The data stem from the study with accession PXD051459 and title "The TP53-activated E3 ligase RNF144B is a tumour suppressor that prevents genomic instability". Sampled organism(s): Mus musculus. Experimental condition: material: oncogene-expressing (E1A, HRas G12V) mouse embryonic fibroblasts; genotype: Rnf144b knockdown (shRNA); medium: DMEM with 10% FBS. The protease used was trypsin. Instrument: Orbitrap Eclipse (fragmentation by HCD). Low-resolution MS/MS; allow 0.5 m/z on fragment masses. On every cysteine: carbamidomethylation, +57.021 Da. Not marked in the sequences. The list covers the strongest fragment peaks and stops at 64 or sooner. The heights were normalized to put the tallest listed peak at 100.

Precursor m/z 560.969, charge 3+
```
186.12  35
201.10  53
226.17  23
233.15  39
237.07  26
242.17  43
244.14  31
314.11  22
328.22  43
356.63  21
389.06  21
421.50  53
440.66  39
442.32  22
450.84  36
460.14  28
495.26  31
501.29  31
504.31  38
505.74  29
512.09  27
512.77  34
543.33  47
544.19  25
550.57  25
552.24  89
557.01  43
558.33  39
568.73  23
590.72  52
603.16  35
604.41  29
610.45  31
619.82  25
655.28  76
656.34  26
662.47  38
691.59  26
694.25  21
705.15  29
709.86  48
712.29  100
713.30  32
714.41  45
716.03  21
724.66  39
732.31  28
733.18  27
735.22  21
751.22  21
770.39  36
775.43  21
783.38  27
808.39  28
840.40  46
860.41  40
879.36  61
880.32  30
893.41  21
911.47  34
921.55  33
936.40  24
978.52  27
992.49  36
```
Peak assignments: 501.29 [y5]; 558.33 [y6]; 655.28 [y7]; 712.29 [y8]; 356.63 [y8^2]; 783.38 [y9]; 840.40 [y10]; 911.47 [y11]; 242.17 [b2]; 770.39 [b7]; 590.72 [b13^2]; 732.31 [b16^2]; 893.41 [y11-H2O]; 775.43 [y17-H2O^2]; 656.34 [y7 M+1]; 713.30 [y8 M+1]
Candidate peptides:
1) LQETLGQAGAGPGPSVAK 0.99
Molecular formula: C72H121N21O25; Calculated monoisotopic mass: 1679.8842 Da; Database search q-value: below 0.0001; Observed mass: 1679.885 Da; Residues whose order the peaks leave open: L1-Q2, E3-Q7, P14-V16, A17-K18